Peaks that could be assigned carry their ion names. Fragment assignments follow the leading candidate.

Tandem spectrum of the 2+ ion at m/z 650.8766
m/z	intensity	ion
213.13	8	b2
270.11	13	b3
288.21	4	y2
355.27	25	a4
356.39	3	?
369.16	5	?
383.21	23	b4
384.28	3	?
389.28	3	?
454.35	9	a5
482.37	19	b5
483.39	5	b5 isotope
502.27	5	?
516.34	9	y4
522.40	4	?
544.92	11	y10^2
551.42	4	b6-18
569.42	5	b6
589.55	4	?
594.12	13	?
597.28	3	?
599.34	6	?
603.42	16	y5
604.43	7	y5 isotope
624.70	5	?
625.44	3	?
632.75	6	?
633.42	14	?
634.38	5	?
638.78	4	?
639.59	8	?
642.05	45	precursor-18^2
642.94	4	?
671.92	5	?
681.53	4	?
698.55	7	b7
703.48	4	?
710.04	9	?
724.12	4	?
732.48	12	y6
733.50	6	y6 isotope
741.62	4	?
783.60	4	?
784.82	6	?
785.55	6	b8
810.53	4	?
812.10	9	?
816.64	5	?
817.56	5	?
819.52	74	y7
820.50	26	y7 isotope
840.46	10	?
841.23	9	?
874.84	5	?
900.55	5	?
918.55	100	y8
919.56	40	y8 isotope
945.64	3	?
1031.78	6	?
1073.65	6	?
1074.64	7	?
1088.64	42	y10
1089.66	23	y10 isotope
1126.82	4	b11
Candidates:
1) LVGIVSESDLLR: 0.99
Mass error: -0.9 ppm | Intensity explained: 72% | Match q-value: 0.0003 | Neutral mass: 1299.739 Da | Stretches of unproven order: L1-V2, D9-L10

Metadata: Sample details: run type: fraction series; organism: Methanosaeta and Candidatus Velamenicoccus archaeovorus (enrichment culture); material: cells; medium: methanogenic medium with limonene as carbon source; fraction: gel slice 10. enzyme=trypsin. The peptide ions were fragmented by CID; the mass spectrometer was LTQ Orbitrap Velos. MS2 resolution: low (0.5 m/z tolerance).